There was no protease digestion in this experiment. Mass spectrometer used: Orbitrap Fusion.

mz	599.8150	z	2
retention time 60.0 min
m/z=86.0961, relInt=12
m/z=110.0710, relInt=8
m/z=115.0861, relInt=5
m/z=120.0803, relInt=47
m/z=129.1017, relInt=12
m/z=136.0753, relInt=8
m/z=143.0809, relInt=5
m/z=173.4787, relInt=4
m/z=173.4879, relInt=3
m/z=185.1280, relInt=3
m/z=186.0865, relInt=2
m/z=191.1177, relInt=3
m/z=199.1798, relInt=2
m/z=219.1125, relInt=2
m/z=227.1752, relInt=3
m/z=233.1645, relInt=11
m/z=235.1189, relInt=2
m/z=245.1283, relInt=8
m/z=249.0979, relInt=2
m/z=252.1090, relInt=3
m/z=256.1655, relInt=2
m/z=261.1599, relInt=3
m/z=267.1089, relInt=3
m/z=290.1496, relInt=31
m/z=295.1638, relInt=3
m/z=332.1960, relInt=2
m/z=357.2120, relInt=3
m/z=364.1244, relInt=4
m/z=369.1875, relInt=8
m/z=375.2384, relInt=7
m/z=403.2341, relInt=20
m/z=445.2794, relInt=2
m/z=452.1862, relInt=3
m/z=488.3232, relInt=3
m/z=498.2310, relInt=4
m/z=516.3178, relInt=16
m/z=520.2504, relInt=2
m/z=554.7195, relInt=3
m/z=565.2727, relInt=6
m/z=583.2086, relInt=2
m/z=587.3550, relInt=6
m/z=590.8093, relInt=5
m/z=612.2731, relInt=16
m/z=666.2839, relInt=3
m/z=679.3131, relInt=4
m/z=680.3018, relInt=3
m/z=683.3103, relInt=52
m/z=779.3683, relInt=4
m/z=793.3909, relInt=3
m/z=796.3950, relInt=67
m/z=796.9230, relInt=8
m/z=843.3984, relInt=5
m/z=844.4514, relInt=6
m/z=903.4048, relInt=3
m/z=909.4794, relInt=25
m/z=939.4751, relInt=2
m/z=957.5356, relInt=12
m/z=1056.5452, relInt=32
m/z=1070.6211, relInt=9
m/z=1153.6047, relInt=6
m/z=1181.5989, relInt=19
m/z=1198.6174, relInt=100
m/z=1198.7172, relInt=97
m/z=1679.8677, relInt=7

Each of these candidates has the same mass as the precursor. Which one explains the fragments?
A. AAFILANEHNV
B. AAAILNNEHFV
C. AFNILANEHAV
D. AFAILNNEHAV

A. In terms of matched b and y ions, the counts are 12 for A, 2 for B, 1 for C and 7 for D.

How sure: 99%
Assignments: y3 at 369.1875, y4 at 498.2310, y5 at 612.2731, y6 at 683.3103, y7 at 796.3950, y8 at 909.4794, y9 at 1056.5452, b2 at 143.0809, b3 at 290.1496, b4 at 403.2341, b5 at 516.3178, b6 at 587.3550, y6-NH3 at 666.2839, y7-NH3 at 779.3683, a2 at 115.0861, a4 at 375.2384, a5 at 488.3232, precursor-H2O^2+ at 590.8093, precursor at 1198.6174, int. LA at 185.1280, int. AN at 186.0865, int. AF-CO at 191.1177, int. IL-CO at 199.1798, int. AF at 219.1125, int. IL at 227.1752, int. FI-CO at 233.1645, int. EH-H2O at 249.0979, int. HN at 252.1090, int. FI at 261.1599, int. EH at 267.1089, int. AFI at 332.1960, int. AFIL at 445.2794, int. ANEH at 452.1862, imm(L/I) at 86.0961, imm(H) at 110.0710, imm(F) at 120.0803